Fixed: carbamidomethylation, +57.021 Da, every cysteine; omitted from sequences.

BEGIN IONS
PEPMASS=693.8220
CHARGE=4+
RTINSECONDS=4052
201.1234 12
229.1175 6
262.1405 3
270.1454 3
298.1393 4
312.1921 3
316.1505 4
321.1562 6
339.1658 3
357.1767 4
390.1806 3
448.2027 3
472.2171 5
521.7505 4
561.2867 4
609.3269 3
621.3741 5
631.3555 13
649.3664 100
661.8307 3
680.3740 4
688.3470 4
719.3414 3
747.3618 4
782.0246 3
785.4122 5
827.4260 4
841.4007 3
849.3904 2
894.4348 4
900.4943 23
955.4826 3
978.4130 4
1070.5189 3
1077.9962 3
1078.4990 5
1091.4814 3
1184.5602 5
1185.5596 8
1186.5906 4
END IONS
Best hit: IDSLLENDRQQTHMLDVMQDHFS, very likely, 90%
Monoisotopic mass: 2771.2643 Da
Backbone bonds with an ion: 8 of 22
Protein match: Clusterin (CLU, P10909)
Protein positions: 159-181
Species: Homo sapiens
Specificity: one end was not made by the enzyme
Order not shown by the fragments: I1-D2, L5-N7, D8-M14, D16-M18, Q19-D20, H21-S23
Identified fragments: 390.1806: y3 | 978.4130: y8 | 1091.4814: y9 | 782.0246: y19^3+ | 229.1175: b2 | 316.1505: b3 | 785.4122: b7 | 841.4007: b14^2+ | 1070.5189: b18^2+ | 298.1393: b3-H2O | 201.1234: a2

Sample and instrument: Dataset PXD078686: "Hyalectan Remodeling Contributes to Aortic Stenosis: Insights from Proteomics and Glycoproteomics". The sample material stems from Homo sapiens. Experimental condition: material: aortic valve leaflet; extract: 4 M guanidine hydrochloride extract (core matrisome), deglycosylated. Enzymatic digestion was performed using trypsin. The mass spectrometer used was Q Exactive HF, with HCD as the fragmentation method.